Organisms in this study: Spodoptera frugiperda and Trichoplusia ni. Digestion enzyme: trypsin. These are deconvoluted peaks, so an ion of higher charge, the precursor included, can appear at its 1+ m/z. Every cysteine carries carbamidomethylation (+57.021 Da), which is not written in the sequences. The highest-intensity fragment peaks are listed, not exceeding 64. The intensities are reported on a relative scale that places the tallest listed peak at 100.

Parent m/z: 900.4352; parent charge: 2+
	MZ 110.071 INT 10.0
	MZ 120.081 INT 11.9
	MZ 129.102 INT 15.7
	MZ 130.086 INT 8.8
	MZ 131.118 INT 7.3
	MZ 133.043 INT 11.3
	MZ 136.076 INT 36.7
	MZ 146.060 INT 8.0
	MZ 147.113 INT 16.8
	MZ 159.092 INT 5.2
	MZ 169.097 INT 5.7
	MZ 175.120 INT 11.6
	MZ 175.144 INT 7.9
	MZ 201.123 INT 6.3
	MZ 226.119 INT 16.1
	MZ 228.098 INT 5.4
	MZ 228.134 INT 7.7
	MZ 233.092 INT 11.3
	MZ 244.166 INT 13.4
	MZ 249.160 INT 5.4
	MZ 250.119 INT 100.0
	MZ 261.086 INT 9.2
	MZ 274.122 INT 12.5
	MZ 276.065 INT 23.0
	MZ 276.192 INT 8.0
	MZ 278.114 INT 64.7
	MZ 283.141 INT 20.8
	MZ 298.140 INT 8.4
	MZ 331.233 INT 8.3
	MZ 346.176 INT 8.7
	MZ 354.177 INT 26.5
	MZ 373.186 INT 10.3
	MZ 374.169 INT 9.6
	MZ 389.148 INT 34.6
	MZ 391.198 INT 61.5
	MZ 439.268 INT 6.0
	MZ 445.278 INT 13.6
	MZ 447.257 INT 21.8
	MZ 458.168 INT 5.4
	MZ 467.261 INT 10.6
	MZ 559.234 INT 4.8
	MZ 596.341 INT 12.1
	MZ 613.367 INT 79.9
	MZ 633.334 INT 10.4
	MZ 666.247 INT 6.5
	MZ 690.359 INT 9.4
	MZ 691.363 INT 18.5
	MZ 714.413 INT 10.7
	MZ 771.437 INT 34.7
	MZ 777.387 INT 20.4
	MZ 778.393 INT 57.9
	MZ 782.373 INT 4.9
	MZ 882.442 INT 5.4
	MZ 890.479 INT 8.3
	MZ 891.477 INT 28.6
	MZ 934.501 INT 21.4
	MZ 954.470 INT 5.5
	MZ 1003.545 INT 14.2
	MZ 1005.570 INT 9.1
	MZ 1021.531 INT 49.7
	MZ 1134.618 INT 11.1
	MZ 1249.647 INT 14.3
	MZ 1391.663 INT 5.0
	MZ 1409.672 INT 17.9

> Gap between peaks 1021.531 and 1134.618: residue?
A residue mass of 113.084, that of leucine or isoleucine (L/I), matches the observed gap of 113.087.

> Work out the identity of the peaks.
* 147.113 = y1 +K
* 331.233 = y3 +AL
* 445.278 = y4 +N
* 613.367 = y6 +PA
* 714.413 = y7 +T
* 771.437 = y8 +G
* 934.501 = y9 +Y
* 1021.531 = y10 +S
* 1134.618 = y11 +I
* 1249.647 = y12 +D
* 1409.672 = y13 +C
* 278.114 = b2 +NY
* 391.198 = b3 +L
* 129.102 = y1-H2O
* 130.086 = y1-NH3
* 596.341 = y6-NH3
* 1391.663 = y13-H2O
* 261.086 = b2-NH3
* 373.186 = b3-H2O
* 374.169 = b3-NH3
* 250.119 = a2
* 169.097 = int PA
* 201.123 = int IS
* 274.122 = int LC
* 276.065 = int CD
* 283.141 = int PAN
* 354.177 = int PANA
* 389.148 = int LCD
* 467.261 = int PANAL
* 133.043 = immonium C(cam)
* 136.076 = immonium Y

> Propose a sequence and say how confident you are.
NYLCDISYGTPANALK (prob. 99%)